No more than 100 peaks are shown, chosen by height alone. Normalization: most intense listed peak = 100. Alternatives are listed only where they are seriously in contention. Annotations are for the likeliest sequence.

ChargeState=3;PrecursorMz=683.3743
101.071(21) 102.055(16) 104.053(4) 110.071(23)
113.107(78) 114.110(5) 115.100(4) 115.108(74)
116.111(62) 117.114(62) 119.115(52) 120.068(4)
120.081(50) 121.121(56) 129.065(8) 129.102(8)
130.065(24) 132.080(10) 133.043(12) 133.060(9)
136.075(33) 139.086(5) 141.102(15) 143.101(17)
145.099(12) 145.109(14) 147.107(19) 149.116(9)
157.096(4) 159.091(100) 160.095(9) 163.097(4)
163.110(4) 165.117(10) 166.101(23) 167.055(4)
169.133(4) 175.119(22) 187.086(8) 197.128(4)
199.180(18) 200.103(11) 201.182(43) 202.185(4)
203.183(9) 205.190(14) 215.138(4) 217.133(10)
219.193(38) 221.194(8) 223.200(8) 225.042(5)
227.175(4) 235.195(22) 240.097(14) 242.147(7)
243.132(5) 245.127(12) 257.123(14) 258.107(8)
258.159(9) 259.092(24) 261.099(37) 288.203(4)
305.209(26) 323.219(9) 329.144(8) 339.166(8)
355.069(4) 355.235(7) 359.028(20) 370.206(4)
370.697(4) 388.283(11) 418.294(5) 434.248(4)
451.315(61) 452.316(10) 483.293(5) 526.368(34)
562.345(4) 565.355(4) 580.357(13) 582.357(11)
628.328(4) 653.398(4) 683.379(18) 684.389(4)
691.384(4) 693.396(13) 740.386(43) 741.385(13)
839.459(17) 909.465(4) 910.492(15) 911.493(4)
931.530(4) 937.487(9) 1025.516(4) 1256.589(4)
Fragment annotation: y1 451.315; y2 580.357; y3 740.386; y3++ 370.697; y4 839.459; b2 227.175; b3 355.235; b4 483.293; b5 582.357; b6 653.398; b8 910.492; y2-H2O 562.345; a2 199.180; AQE internal 329.144; IQQ internal 370.206; Imm-Q 101.071; Imm-E 102.055; Imm-C(cam) 133.043; Imm-W 159.091; whole tag 305.209; reporter ion 113.107; reporter ion 114.110; reporter ion 115.108; reporter ion 116.111; reporter ion 117.114; reporter ion 119.115; reporter ion 121.121; Imm-W iso1 160.095; y1 iso1 452.316; y3 iso1 741.385; b8 iso1 911.493
Best match: LIQQVAQEIWVC[Carbamidomethyl]EK[iTRAQ8plex]
Probability correct: 99%
Mods: carbamidomethylation on C12 and an iTRAQ 8-plex tag on K14 | Formula: C85[13C]7H150N23[15N]O26S | Error: -3.3 ppm | Bond coverage: 10 of 13 | Precursor neutral mass: 2047.101 Da | Order not shown by the fragments: Q7-E8, I9-W10

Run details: Protease for the digest: trypsin. Spectra were acquired on Q Exactive.